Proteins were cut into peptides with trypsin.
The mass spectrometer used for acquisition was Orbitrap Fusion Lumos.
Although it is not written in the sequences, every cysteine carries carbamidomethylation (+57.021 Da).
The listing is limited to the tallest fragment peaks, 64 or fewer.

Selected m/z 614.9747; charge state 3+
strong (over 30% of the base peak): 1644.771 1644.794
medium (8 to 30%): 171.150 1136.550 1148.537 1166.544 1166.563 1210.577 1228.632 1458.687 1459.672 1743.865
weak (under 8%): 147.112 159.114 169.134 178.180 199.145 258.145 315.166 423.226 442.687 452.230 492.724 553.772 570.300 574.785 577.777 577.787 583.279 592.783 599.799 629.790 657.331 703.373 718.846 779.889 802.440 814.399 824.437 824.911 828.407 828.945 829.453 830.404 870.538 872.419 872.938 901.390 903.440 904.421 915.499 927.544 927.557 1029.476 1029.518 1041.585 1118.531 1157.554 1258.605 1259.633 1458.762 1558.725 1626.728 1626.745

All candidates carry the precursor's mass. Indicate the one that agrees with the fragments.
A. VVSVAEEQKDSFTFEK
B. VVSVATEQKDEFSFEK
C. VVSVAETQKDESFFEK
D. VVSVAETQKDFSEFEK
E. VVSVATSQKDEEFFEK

The answer is VVSVAETQKDESFFEK, option C.

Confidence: 99%
Fragment matches: 1644.771 is y14, 1458.687 is y12, 171.150 is a2, 1743.865 is y15, 199.145 is b2, 1258.605 is y10, 1626.745 is y14-H2O, 872.419 is y15²⁺, 147.112 is y1, 423.226 is y3, 258.145 is y2-H2O, 901.390 is y7, 1029.476 is y8, 1157.554 is y9, 442.687 is y7-NH3²⁺, 570.300 is y4, 657.331 is y5, 629.790 is y10²⁺